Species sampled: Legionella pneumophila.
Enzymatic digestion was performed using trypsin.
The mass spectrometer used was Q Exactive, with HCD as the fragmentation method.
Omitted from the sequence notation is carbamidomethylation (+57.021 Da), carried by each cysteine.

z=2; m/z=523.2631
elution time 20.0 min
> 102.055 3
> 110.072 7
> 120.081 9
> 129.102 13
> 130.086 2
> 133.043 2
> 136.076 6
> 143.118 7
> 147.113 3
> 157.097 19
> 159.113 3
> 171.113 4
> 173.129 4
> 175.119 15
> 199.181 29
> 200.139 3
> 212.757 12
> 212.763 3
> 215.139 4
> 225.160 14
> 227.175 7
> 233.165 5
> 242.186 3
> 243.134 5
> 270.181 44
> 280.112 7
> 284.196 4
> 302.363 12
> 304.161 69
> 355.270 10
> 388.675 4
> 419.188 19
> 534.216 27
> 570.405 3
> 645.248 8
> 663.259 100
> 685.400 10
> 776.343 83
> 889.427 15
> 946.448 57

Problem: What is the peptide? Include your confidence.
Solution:
1. VGLIEDDER [99%]

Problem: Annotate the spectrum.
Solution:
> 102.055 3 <immonium E>
> 110.072 7 <n/a>
> 120.081 9 <n/a>
> 129.102 13 <a2>
> 130.086 2 <n/a>
> 133.043 2 <n/a>
> 136.076 6 <n/a>
> 143.118 7 <GL-CO internal>
> 147.113 3 <n/a>
> 157.097 19 <b2>
> 159.113 3 <n/a>
> 171.113 4 <GL internal>
> 173.129 4 <n/a>
> 175.119 15 <y1>
> 199.181 29 <LI-CO internal>
> 200.139 3 <n/a>
> 212.757 12 <n/a>
> 212.763 3 <n/a>
> 215.139 4 <IE-CO internal>
> 225.160 14 <n/a>
> 227.175 7 <LI internal>
> 233.165 5 <n/a>
> 242.186 3 <a3>
> 243.134 5 <IE internal>
> 270.181 44 <b3>
> 280.112 7 <n/a>
> 284.196 4 <GLI internal>
> 302.363 12 <n/a>
> 304.161 69 <y2>
> 355.270 10 <n/a>
> 388.675 4 <y6²⁺>
> 419.188 19 <y3>
> 534.216 27 <y4>
> 570.405 3 <n/a>
> 645.248 8 <y5-H2O>
> 663.259 100 <y5>
> 685.400 10 <n/a>
> 776.343 83 <y6>
> 889.427 15 <y7>
> 946.448 57 <y8>

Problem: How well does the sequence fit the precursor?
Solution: m/z (calc) = 523.2617; error = +2.8 ppm.

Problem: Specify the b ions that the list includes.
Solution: b2 and b3.

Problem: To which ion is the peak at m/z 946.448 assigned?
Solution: The annotation at m/z 946.448 is y8, which stands for the last 8 residues (GLIEDDER), charge 1+.